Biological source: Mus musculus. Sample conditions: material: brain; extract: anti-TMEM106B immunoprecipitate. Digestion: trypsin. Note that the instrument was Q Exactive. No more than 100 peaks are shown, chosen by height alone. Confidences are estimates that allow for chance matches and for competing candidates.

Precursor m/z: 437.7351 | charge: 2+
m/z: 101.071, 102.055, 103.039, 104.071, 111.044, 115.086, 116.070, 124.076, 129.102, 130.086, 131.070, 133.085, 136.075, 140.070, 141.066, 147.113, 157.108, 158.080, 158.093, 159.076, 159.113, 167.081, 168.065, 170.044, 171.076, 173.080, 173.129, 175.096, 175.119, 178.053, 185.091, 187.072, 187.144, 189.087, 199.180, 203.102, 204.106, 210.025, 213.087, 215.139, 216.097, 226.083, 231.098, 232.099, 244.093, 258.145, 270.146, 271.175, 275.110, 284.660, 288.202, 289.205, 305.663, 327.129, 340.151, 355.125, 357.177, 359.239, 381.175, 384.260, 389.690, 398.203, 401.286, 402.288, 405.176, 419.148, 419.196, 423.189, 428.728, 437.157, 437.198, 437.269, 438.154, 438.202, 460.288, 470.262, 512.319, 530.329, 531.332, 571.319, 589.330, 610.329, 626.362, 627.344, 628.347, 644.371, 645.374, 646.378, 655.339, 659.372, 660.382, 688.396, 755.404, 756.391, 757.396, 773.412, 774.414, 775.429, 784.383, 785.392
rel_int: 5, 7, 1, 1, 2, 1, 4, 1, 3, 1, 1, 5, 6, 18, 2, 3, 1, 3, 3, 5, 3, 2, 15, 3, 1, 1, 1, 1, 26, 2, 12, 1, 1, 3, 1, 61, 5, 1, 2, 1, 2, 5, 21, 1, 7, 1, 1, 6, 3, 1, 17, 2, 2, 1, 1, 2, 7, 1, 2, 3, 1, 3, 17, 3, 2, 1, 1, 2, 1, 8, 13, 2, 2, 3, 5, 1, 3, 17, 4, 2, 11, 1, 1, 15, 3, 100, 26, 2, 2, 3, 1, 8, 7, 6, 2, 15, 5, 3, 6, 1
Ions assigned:
175.119	y1
288.202	y2
401.286	y3
530.329	y4
644.371	y5
773.412	y6
231.098	b2
157.108	y1-H2O
158.093	y1-NH3
271.175	y2-NH3
384.260	y3-NH3
512.319	y4-H2O
626.362	y5-H2O
627.344	y5-NH3
755.404	y6-H2O
756.391	y6-NH3
213.087	b2-H2O
327.129	b3-H2O
203.102	a2
428.728	precursor-H2O 2+
216.097	int(EN-CO)
226.083	int(EN-H2O)
244.093	int(EN)
357.177	int(NEL)
470.262	int(NELL)
102.055	imm(E)
204.106	a2 13C
232.099	b2 13C
289.205	y2 13C
402.288	y3 13C
531.332	y4 13C
628.347	y5-NH3 13C
645.374	y5 13C
646.378	y5 13C2
757.396	y6-NH3 13C
774.414	y6 13C
Assignment: TENELLR (confidence 99%)
Cleavages seen: 6 of 6
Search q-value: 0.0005
Protein match: Coronin-2B (Coro2b, Q8BH44)
Protein positions: 434-440
Protein's organism: Mus musculus
Neutral mass: 873.456 Da